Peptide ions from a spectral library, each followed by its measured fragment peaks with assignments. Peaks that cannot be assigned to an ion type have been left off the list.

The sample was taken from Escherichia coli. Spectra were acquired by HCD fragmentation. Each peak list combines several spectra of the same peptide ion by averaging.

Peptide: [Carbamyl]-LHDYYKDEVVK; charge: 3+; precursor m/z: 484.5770
102.06 4 E immonium
110.07 37 H immonium
129.10 100 a1
130.09 40 y1-NH3
136.08 32 Y immonium
147.11 46 y1
201.12 6 internal EV-CO
229.12 4 internal EV
245.08 13 internal DE
246.18 19 y2
253.09 15 internal HD
294.16 8 b2
344.15 11 internal DEV
345.25 5 y3
409.18 18 b3
416.16 6 internal HDY
432.55 15 y10³⁺
474.29 6 y4
478.90 4 precursor-NH3³⁺
544.25 4 a4
554.24 4 b8²⁺
572.24 12 b4
579.22 5 internal HDYY
579.79 6 y9²⁺
589.32 19 y5
648.32 11 y10²⁺
717.41 9 y6
735.30 5 b5
880.47 4 y7
Estimated probability: 99%

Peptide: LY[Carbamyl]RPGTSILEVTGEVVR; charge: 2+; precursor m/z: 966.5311
136.08 12 Y immonium
175.12 32 y1
257.16 5 y2-NH3
274.19 3 y2
288.12 3 internal TGE
373.26 14 y3
476.26 22 b3
660.36 4 y6
728.90 13 y14²⁺
759.44 11 y7
798.44 4 y15-NH3²⁺
888.49 5 y8
931.49 3 b8
957.53 10 precursor-H2O²⁺
958.02 100 precursor-NH3²⁺
1001.55 7 y9
1044.57 3 b9
1114.64 5 y10
1173.62 9 b10
1201.67 4 y11
1272.70 4 b11
1456.80 28 y14
1559.81 5 b14
1560.79 3 b14 isotope
1757.92 4 b16
Estimated probability: 99%

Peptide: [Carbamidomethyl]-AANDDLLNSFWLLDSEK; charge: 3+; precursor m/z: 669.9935
147.11 28 y1
159.09 100 W immonium
172.11 38 a2
184.07 11 internal NS-H2O
200.10 43 b2
202.09 16 internal NS
228.14 16 internal LN
229.12 32 internal DL
230.08 10 internal ND
258.15 11 y2-H2O
345.11 30 internal NDD
363.19 42 y3
458.19 13 internal NDDL
478.22 44 y4
544.20 94 b5
591.30 58 y5
640.26 23 b6-NH3
657.29 46 b6
704.39 82 y6
890.47 78 y7
971.46 12 b9
Estimated probability: 98%

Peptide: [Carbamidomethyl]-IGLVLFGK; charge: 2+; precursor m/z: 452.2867
72.08 7 V immonium
84.08 12 K-NH3 immonium
86.10 71 L/I immonium
120.08 4 F immonium
129.10 8 y1-H2O
130.09 2 y1-NH3
143.12 100 a1
147.11 4 y1
171.11 2 b1
185.17 2 internal LV-CO
186.13 6 y2-H2O
200.14 3 a2
204.14 12 y2
213.16 3 internal LV
228.14 15 b2
326.25 2 internal LVL
333.19 1 y3-H2O
341.22 4 b3
351.21 18 y3
383.27 5 internal GLVL
417.25 2 internal VLFG
440.29 2 b4
464.29 11 y4
563.36 9 y5
733.47 13 y7
Estimated probability: 99%